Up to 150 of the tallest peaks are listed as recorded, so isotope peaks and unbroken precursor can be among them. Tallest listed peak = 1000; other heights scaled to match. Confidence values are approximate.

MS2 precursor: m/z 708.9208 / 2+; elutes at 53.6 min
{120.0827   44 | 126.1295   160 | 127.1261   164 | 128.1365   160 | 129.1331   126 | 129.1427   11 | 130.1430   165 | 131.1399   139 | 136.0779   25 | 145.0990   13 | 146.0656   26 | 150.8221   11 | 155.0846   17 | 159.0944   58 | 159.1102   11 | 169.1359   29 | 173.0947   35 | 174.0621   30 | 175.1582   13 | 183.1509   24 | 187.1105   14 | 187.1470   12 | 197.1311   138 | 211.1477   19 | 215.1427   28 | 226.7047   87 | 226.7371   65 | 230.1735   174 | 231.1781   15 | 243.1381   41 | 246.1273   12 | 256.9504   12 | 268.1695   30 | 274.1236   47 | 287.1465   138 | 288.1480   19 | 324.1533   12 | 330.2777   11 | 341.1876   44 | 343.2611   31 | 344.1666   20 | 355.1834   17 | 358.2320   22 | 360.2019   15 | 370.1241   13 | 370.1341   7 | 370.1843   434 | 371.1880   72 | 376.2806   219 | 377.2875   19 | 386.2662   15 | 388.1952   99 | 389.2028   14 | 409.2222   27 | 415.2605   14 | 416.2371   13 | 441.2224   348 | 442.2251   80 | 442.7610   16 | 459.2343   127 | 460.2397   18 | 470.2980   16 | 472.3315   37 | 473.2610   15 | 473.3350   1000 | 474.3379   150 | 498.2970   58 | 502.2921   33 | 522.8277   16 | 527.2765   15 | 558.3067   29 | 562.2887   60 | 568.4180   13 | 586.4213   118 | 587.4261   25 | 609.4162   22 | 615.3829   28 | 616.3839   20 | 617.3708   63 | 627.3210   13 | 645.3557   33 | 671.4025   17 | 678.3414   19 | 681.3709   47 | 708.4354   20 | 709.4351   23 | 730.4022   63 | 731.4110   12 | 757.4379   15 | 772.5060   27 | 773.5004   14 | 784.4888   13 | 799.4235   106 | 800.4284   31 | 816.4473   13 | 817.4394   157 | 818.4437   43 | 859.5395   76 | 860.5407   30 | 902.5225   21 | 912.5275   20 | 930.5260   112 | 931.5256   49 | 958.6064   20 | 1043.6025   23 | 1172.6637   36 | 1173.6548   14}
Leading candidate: [Acetyl]-MITAVSWIPK[TMT6plex]
Match confidence: very high
Modified residues: acetylation on the N-terminus and a TMT 6/10/11-plex tag on K10
Precursor mass error: +15.6 ppm
Explained intensity: 71%
Observed mass: 1415.827 Da
Order not fixed by the main ion series: none
Matched peaks:
126.1295,reporter
127.1261,reporter
128.1365,reporter
129.1331,reporter
129.1427,reporter
130.1430,reporter
131.1399,reporter
145.0990,internal-TA-CO
146.0656,a1
155.0846,internal-TA-H2O
159.0944,Imm-W
173.0947,internal-TA
174.0621,b1
183.1509,internal-IP-CO
187.1105,internal-VS
187.1470,internal-IT-CO
197.1311,internal-IT-H2O
211.1477,internal-IP
215.1427,internal-IT
230.1735,tag ion
231.1781,tag ion iso1
246.1273,internal-SW-CO
274.1236,internal-SW
287.1465,b2
288.1480,b2 iso1
360.2019,a3
370.1843,b3-H2O
371.1880,b3-H2O iso1
376.2806,y1
377.2875,y1 iso1
388.1952,b3
389.2028,b3 iso1
441.2224,b4-H2O
442.2251,b4-H2O iso1
459.2343,b4
460.2397,b4 iso1
473.3350,y2
474.3379,y2 iso1
558.3067,b5
568.4180,y3-H2O
586.4213,y3
587.4261,y3 iso1
627.3210,b6-H2O
772.5060,y4
773.5004,y4 iso1
859.5395,y5
860.5407,y5 iso1
958.6064,y6

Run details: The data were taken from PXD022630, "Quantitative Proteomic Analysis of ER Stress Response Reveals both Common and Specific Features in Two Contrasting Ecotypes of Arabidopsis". Sample from Arabidopsis thaliana. Enzyme: trypsin. Instrument: Q Exactive; fragmentation: HCD.